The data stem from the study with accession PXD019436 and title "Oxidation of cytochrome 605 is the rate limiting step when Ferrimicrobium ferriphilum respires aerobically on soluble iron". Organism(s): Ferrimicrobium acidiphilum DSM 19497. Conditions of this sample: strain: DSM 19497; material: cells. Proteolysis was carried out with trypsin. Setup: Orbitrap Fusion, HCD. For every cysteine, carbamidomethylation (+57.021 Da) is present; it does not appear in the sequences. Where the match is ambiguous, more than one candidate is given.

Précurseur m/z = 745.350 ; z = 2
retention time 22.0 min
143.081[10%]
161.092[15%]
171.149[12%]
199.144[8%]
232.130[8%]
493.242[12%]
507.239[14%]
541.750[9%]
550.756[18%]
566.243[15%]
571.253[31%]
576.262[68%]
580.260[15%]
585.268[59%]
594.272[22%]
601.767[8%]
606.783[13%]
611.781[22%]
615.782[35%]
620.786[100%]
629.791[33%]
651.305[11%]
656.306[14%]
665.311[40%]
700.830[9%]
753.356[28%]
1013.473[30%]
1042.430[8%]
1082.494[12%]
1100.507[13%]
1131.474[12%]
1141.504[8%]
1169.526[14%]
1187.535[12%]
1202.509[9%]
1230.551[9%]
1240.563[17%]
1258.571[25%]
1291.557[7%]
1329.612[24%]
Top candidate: VVGSAHSDPYSSAAAA
Confidence: high
Mods: none | Explained intensity: 67% | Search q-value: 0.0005 | Protein: Citrate synthase (aarA, A0A0D8FWD8) | Protein positions: 239-254 | Species: Ferrimicrobium acidiphilum | Measured neutral mass: 1488.685 Da | Peptide ends: one end was not made by the enzyme | Order taken from the database: G3-D8, P9-Y10
Peak annotations: {"161.092": "y_2", "232.130": "y_3", "1291.557": "y_14", "199.144": "b_2", "753.356": "b_8", "1013.473": "b_10", "507.239": "b_10 2+", "1100.507": "b_11", "550.756": "b_11 2+", "1187.535": "b_12", "594.272": "b_12 2+", "1258.571": "b_13", "629.791": "b_13 2+", "1329.612": "b_14", "665.311": "b_14 2+", "700.830": "b_15 2+", "143.081": "y_2-H2O", "1082.494": "b_11-H2O", "541.750": "b_11-H2O 2+", "1169.526": "b_12-H2O", "585.268": "b_12-H2O 2+", "1240.563": "b_13-H2O", "620.786": "b_13-H2O 2+", "656.306": "b_14-H2O 2+", "171.149": "a_2"}